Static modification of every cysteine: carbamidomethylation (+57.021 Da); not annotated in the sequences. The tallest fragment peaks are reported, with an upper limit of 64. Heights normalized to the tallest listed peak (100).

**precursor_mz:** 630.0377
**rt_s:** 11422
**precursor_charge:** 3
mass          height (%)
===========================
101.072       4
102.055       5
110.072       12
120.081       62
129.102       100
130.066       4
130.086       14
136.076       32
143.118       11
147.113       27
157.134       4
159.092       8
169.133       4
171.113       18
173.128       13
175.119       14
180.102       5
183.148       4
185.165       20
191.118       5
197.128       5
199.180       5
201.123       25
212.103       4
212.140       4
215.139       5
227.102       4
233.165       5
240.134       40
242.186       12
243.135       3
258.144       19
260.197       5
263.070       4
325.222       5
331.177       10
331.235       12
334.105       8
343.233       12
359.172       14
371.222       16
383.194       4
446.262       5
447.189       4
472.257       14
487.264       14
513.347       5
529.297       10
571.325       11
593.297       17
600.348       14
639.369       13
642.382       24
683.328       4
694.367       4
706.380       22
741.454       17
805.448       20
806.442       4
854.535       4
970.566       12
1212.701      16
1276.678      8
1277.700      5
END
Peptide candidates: {"LGSLLKPGGFLVIM[Oxidation]DALK": "confident"}
PTMs: oxidation on M14
Theoretical neutral mass: 1887.0903 Da
Intensity explained: 63%
Measured neutral mass: 1887.091 Da
Residues the ladder does not order: L1-G2, L4-F10
Labelled peaks:
147.113 y1+
260.197 y2+
331.235 y3+
446.262 y4+
593.297 y5+
706.380 y6+
805.448 y7+
171.113 b2+
258.144 b3+
970.566 b10+
129.102 y1-H2O+
130.086 y1-NH3+
242.186 y2-H2O+
529.297 y5-CH4SO+
642.382 y6-CH4SO+
741.454 y7-CH4SO+
854.535 y8-CH4SO+
1212.701 y12-CH4SO+
240.134 b3-H2O+
806.442 b16-NH3++
143.118 a2+
212.103 int(PGG)
334.105 int(M[Oxidation]DA)
359.172 int(PGGF)
447.189 int(IM[Oxidation]DA)
472.257 int(PGGFL)
571.325 int(PGGFLV)
120.081 F immonium

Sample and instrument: Sample species: Homo sapiens. Sample details: material: primary fibroblasts; treatment: untreated control; extract: cytoplasmic fraction; method: LC-MS/MS data-dependent, Q Exactive, label-free. MS/MS fragmentation: HCD.